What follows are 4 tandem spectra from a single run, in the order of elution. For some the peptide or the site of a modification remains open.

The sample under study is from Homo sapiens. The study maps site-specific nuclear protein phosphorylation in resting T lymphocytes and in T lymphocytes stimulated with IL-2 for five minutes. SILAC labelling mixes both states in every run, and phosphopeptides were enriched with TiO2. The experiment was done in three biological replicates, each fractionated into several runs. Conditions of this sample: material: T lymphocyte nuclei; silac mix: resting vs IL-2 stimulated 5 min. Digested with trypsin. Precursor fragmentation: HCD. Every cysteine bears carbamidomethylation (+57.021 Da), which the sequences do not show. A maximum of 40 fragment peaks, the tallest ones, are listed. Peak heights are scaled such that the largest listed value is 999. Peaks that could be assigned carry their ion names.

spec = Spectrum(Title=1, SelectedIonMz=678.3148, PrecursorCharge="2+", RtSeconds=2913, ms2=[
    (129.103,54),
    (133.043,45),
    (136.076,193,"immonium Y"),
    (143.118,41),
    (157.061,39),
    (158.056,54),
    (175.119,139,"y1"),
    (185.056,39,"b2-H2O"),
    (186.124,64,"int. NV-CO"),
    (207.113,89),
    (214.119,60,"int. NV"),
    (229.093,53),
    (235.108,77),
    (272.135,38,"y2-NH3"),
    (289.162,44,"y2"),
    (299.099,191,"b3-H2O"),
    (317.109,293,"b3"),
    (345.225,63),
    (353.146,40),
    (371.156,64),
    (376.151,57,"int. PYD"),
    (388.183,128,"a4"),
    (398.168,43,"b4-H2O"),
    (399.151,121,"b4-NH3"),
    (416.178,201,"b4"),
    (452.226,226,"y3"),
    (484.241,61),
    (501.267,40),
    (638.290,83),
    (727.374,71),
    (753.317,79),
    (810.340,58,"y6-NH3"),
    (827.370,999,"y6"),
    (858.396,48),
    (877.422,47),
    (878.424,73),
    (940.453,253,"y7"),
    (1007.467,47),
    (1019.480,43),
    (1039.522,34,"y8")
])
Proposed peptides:
1) N[+0.9840]SNVIPYDYNR, probability 0.70
2) NSN[+0.9840]VIPYDYNR, probability 0.30
Taxon: Homo sapiens

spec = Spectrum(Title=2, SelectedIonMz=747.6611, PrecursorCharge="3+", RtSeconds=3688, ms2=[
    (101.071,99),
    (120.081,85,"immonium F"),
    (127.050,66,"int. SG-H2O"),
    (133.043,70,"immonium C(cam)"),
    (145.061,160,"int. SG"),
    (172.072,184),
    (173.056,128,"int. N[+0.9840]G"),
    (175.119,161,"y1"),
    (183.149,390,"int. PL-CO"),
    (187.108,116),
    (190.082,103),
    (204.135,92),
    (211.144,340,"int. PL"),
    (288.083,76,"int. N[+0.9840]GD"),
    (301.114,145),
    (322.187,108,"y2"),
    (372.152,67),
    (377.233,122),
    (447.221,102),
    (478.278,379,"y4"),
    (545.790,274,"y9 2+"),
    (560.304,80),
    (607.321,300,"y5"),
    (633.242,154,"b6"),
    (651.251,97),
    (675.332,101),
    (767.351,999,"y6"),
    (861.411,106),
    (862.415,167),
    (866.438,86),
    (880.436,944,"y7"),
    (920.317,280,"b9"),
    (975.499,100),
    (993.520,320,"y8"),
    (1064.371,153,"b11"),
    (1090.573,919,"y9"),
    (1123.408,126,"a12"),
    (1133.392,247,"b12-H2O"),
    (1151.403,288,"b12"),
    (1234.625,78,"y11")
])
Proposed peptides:
1) GGRDSCN[+0.9840]GDSGSPLLCEGVFR, probability 0.99
Molecular formula: C89H141N29O35S2
Matched intensity: 80%
Taxon: Homo sapiens

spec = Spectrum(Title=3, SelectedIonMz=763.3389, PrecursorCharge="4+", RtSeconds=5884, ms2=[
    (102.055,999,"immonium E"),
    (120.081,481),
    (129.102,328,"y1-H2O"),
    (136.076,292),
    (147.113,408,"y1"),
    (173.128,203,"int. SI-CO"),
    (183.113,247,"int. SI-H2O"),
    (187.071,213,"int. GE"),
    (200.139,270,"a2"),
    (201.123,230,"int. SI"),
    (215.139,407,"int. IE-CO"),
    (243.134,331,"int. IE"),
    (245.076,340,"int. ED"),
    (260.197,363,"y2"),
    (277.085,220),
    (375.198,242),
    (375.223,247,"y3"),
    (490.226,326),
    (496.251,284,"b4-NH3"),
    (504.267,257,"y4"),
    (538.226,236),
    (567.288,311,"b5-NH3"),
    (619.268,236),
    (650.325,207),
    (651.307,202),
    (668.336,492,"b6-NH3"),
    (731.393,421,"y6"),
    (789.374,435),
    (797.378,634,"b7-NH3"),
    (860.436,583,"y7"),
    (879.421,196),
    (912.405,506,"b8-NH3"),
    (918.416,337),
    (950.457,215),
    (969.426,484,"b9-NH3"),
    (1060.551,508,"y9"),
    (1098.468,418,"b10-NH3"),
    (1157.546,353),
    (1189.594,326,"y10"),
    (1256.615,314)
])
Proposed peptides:
1) QVERATEDGEEDEEMIESIENLEDLK, probability 0.90
Molecular formula: C124H200N32O55S
Matched intensity: 70%
Taxon: Homo sapiens

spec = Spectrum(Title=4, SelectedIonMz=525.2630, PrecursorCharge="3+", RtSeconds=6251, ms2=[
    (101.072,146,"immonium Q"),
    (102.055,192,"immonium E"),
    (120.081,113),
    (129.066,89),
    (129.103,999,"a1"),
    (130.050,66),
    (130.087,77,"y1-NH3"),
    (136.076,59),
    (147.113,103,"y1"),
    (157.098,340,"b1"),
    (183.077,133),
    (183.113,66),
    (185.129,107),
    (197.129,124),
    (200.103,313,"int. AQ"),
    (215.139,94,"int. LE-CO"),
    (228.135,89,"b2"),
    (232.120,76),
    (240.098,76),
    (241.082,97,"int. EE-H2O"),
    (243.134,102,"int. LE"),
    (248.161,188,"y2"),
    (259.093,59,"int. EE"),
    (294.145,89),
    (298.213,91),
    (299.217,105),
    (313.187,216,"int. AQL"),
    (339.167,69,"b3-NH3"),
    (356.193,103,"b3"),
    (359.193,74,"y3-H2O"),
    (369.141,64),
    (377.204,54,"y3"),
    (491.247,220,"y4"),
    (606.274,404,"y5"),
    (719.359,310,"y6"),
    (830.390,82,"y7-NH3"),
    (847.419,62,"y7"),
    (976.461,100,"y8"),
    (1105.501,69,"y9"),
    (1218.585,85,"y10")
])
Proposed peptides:
1) [+43.0058]-IAQLEEQLDNETK, probability 0.99
Molecular formula: C65H108N18O27
Matched intensity: 79%
Taxon: Homo sapiens